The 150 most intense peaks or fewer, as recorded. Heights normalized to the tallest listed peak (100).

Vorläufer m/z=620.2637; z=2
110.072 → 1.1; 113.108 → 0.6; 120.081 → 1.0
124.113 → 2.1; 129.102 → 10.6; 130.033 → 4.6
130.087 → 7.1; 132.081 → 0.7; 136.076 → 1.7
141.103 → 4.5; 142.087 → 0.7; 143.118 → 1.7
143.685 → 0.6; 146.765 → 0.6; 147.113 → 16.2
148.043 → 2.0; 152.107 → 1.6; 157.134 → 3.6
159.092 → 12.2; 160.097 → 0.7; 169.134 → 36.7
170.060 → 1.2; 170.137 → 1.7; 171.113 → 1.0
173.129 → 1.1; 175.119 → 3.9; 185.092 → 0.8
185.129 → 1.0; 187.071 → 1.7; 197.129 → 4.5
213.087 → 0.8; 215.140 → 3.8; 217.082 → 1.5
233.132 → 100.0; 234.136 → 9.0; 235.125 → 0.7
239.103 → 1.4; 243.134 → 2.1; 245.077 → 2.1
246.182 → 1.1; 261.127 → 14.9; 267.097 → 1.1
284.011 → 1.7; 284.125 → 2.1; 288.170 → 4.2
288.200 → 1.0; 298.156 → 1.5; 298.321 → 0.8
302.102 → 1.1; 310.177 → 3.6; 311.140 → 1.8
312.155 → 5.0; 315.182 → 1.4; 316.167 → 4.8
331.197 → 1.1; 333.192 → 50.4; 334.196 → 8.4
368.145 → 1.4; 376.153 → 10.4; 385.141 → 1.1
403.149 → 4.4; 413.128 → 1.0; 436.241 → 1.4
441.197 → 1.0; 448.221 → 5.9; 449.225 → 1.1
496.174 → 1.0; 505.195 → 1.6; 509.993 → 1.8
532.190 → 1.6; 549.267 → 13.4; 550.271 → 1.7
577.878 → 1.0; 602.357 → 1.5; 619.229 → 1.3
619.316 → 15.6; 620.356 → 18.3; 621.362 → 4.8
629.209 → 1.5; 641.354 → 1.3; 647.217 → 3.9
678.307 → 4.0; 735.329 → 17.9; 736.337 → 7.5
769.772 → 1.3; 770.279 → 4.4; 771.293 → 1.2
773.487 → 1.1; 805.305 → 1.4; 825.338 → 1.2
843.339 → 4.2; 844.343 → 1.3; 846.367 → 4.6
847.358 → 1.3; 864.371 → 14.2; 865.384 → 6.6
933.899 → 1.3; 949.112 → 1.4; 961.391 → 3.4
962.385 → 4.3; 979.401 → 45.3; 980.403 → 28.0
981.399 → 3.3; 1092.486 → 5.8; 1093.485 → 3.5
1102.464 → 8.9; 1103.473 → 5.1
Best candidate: M[Oxidation]IDEGETDWK
Match confidence: confident
PTMs: oxidation on M1 | Molecular formula: C52H78N12O21S | Monoisotopic mass: 1238.5125 Da | Source protein: Inorganic pyrophosphatase (PPA1, Q15181) | Residues the ladder does not order: none
Assignments: 129.102 [y1-H2O], 130.087 [y1-NH3], 147.113 [y1], 159.092 [imm W], 160.097 [imm W isotope], 187.071 [internal EG], 197.129 [b2-CH4SO], 217.082 [internal TD], 233.132 [a2], 234.136 [a2 isotope], 245.077 [internal DE], 261.127 [b2], 312.155 [b3-CH4SO], 315.182 [y2-H2O], 316.167 [y2-NH3], 333.192 [y2], 334.196 [y2 isotope], 376.153 [b3], 403.149 [internal GETD], 441.197 [b4-CH4SO], 448.221 [y3], 449.225 [y3 isotope], 505.195 [b4], 549.267 [y4], 550.271 [y4 isotope], 678.307 [y5], 735.329 [y6], 736.337 [y6 isotope], 843.339 [b8-CH4SO], 844.343 [b8-CH4SO isotope], 846.367 [y7-H2O], 864.371 [y7], 961.391 [y8-H2O], 979.401 [y8], 980.403 [y8 isotope], 981.399 [y8 2nd isotope], 1092.486 [y9], 1093.485 [y9 isotope]

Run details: Sample species: Homo sapiens. Conditions of this sample: strain: HEK293T; material: cells; method: Q Exactive, data-dependent MS/MS. Precursor fragmentation: HCD.